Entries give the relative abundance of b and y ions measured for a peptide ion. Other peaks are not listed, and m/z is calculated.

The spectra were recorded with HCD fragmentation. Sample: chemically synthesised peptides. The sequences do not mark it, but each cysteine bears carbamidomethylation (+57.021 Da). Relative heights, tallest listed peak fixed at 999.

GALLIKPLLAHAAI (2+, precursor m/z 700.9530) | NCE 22
132.102 9 y1
242.150 114 b3
274.176 16 y3
355.234 220 b4
411.235 92 y4
467.298 7 y9^2+
468.318 177 b5
482.272 48 y5
523.840 16 y10^2+
564.369 368 b11^2+
580.382 54 y11^2+
595.356 21 y6
596.413 15 b6
599.887 920 b12^2+
635.406 999 b13^2+
636.924 55 y12^2+
672.442 23 y13^2+
805.493 172 y8
919.634 31 b9
933.588 107 y9
990.671 80 b10
1046.672 73 y10
1127.730 14 b11
1159.756 14 y11

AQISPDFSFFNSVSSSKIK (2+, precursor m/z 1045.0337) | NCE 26
147.113 55 y1
200.103 999 b2
260.197 50 y2
313.187 388 b3
400.219 348 b4
562.356 59 y5
612.299 100 b6
649.388 196 y6
739.388 83 y13^2+
759.367 93 b7
835.488 60 y8
845.428 260 y15^2+
888.944 222 y16^2+
945.486 63 y17^2+
949.531 140 y9
1096.600 147 y10
1140.536 52 b10
1243.668 126 y11
1330.700 167 y12
1477.769 74 y13
1689.848 364 y15
1776.880 93 y16

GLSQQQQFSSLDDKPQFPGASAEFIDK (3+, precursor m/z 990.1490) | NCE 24
147.113 127 y1
171.113 212 b2
258.145 104 b3
262.140 191 y2
375.224 92 y3
386.203 123 b4
469.235 40 y9^2+
514.262 283 b5
517.761 189 y10^2+
522.292 178 y4
591.295 47 y11^2+
642.321 220 b6
651.335 47 y5
703.851 295 y13^2+
722.372 48 y6
767.899 199 y14^2+
770.379 161 b7
809.404 125 y7
825.412 331 y15^2+
880.441 78 y8
882.926 319 y16^2+
894.432 85 b16^2+
917.448 186 b8
937.463 146 y9
939.468 157 y17^2+
967.966 110 b17^2+
982.984 354 y18^2+
1004.480 76 b9
1016.492 45 b18^2+
1026.500 519 y19^2+
1034.515 999 y10
1091.512 58 b10
1100.034 484 y20^2+
1164.063 271 y21^2+
1181.584 155 y11
1204.596 44 b11
1228.092 236 y22^2+
1292.122 141 y23^2+
1319.623 60 b12
1406.695 340 y13
1649.817 54 y15

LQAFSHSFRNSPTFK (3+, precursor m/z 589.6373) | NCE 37
147.113 619 y1
242.150 780 b2
294.181 441 y2
313.187 127 b3
492.282 106 y4
610.812 149 y10^2+
654.328 512 y11^2+
727.862 279 y12^2+
763.381 999 y13^2+
849.458 100 y7
1083.558 554 y9
1220.617 111 y10

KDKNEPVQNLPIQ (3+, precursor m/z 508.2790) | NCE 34
147.076 999 y1
244.129 23 b2
260.160 53 y2
308.158 17 b5^2+
356.685 6 b6^2+
357.213 45 y3
372.224 11 b3
406.219 24 b7^2+
470.248 71 b8^2+
486.267 9 b4
527.270 387 b9^2+
583.812 253 b10^2+
615.310 93 b5
632.338 117 b11^2+
688.880 21 b12^2+
697.867 69 y12^2+
712.362 54 b6
811.431 40 b7
939.489 43 b8
1053.532 39 b9
1166.616 47 b10

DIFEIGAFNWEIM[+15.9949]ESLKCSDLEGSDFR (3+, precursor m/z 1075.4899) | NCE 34
175.119 171 y1
229.118 775 b2
322.187 999 y2
376.187 503 b3
437.214 43 y3
505.229 548 b4
581.268 352 y5
710.310 127 y6
823.394 381 y7
938.421 95 y8
1016.454 49 y17^2+
1025.453 164 y9
1185.484 334 y10
1304.078 56 y22^2+
1313.579 204 y11
1426.663 127 y12
1513.695 167 y13
1642.738 60 y14

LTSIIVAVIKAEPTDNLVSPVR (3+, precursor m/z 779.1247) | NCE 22
175.119 26 y1
215.139 318 b2
302.171 46 b3
371.240 72 y3
415.255 257 b4
458.272 245 y4
528.339 241 b5
549.301 591 y10^2+
557.341 325 y5
613.822 31 y11^2+
619.890 96 b12^2+
627.408 158 b6
670.425 54 y6
698.445 109 b7
713.388 185 y13^2+
769.930 353 y14^2+
784.468 97 y7
797.513 87 b8
819.465 443 y15^2+
833.475 85 b16^2+
854.983 795 y16^2+
890.017 218 b17^2+
899.495 65 y8
904.517 999 y17^2+
910.597 60 b9
961.060 776 y18^2+
1017.602 81 y19^2+
1061.118 580 y20^2+
1097.595 222 y10
1111.641 68 y21^2+
1238.772 139 b12
1297.675 64 y12

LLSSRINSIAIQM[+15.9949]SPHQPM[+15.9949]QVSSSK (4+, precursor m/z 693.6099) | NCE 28
147.113 95 y1
227.175 224 b2
408.209 87 y4
436.253 74 b8^2+
528.314 52 b10^2+
572.774 84 y10^2+
621.301 145 y11^2+
635.336 52 y6
664.817 114 y12^2+
738.334 184 y13^2+
782.371 70 y7
802.364 211 y14^2+
820.077 49 y22^3+
849.088 999 y23^3+
858.906 219 y15^2+
871.500 244 b8
879.424 161 y8
886.783 145 y24^3+
894.424 337 y16^2+
984.584 63 b9
1055.621 207 b10
1168.705 59 b11

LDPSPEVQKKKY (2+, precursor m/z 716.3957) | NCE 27
229.118 23 b2
310.176 40 y2
413.203 13 b4
438.271 16 y3
510.298 156 y8^2+
553.814 31 y9^2+
566.366 8 y4
602.340 999 y10^2+
625.859 56 b11^2+
659.854 60 y11^2+
694.425 16 y5
793.493 11 y6
866.425 8 b8
1019.588 126 y8
1106.620 18 y9
1122.615 29 b10
1203.673 50 y10

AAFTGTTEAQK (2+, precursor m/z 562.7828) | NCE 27
143.081 159 b2
147.113 71 y1
275.171 32 y2
290.150 228 b3
346.208 65 y3
391.198 193 b4
418.211 47 y8^2+
448.219 32 b5
475.251 54 y4
491.746 450 y9^2+
527.264 20 y10^2+
549.267 15 b6
576.299 122 y5
650.314 6 b7
677.346 189 y6
734.368 999 y7
779.357 7 b8
835.416 805 y8
850.394 6 b9
978.453 12 b10
982.484 269 y9
1053.521 20 y10

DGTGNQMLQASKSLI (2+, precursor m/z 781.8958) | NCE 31
132.102 211 y1
173.056 85 b2
245.186 413 y2
274.103 323 b3
331.125 62 b4
332.218 44 y3
445.168 376 b5
460.313 659 y4
547.345 999 y5
573.226 433 b6
618.382 979 y6
659.806 313 b13^2+
704.267 406 b7
716.348 54 b14^2+
724.382 58 y14^2+
746.441 712 y7
817.351 365 b8
859.525 909 y8
945.409 287 b9
990.565 748 y9
1016.447 364 b10
1103.479 169 b11
1118.624 240 y10
1289.688 190 y12
1318.606 232 b13